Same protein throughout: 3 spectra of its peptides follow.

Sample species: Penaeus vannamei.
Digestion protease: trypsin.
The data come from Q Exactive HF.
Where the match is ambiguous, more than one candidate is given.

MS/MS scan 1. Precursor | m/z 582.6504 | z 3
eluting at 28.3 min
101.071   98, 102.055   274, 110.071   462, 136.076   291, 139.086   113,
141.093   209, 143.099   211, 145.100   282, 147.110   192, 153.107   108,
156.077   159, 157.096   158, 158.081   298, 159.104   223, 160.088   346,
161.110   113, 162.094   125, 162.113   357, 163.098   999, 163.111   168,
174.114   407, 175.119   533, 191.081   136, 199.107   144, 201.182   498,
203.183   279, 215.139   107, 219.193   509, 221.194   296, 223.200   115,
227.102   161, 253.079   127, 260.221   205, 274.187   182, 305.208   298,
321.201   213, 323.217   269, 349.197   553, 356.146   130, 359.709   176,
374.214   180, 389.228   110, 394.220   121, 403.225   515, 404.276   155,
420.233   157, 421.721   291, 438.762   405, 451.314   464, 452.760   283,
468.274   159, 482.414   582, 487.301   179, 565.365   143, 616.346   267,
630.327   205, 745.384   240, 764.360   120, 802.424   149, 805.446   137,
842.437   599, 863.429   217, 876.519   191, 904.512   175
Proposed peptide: [+304.2054]-RQESVPEELAGAR
ID confidence: very strong
Could also be: n/a
Peak identities:
101.071 imm Q
102.055 imm E
175.119 y1
356.146 internal PEE
359.709 b3(2+)
374.214 y4
394.220 b4-18(2+)
403.225 b4(2+)
421.721 y8(2+)
452.760 b5(2+)
487.301 y5
616.346 y6
630.327 b8(2+)
745.384 y7
805.446 b4
842.437 y8
876.519 a5
904.512 b5

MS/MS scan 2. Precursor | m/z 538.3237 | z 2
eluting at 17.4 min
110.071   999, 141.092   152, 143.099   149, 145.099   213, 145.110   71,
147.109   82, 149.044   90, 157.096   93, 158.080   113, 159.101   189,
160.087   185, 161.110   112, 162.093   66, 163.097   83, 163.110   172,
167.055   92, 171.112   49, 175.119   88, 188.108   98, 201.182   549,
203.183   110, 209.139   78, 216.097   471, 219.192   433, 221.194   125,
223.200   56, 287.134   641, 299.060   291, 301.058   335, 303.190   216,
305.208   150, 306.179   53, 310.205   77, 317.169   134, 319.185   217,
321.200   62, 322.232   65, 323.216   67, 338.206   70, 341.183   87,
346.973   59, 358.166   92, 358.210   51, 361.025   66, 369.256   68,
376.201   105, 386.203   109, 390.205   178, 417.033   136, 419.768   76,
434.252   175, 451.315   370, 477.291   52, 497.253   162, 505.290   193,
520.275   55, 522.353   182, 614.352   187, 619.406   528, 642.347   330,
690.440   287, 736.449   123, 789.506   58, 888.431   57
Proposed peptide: TNAVAPAK[+304.2054]
ID confidence: very strong
Could also be: n/a
Peak identities:
216.097 b2
287.134 b3
358.210 a4
386.203 b4
451.315 y1
522.353 y2
619.406 y3
690.440 y4
789.506 y5

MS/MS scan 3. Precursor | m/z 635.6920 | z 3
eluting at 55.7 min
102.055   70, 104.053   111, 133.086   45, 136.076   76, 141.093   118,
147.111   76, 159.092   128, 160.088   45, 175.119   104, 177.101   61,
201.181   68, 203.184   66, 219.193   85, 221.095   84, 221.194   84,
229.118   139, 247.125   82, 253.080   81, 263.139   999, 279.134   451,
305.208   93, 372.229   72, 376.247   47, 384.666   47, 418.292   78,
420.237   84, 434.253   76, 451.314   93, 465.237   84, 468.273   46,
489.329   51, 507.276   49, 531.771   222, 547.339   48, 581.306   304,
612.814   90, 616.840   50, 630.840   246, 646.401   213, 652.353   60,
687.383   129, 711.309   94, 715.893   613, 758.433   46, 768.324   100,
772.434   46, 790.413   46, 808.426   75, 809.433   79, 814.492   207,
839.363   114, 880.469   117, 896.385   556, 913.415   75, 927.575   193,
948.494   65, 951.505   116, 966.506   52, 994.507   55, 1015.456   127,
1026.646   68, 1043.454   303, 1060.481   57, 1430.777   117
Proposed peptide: [+304.2054]-DLEREDVVLGIVPF
ID confidence: very strong
Could also be: n/a
Peak identities:
102.055 imm E
263.139 y2
420.237 b1
531.771 b6(2+)
581.306 b7(2+)
630.840 b8(2+)
687.383 b9(2+)
715.893 b10(2+)
772.434 b11(2+)
1430.777 b10

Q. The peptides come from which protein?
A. Uncharacterized protein (C7M84_022469, A0A423U6G7).

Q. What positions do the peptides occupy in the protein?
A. TNAVAPAK (72-79), RQESVPEELAGAR (453-465), DLEREDVVLGIVPF (560-573).

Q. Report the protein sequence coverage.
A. The protein has 610 residues and they cover 35 of them (6%).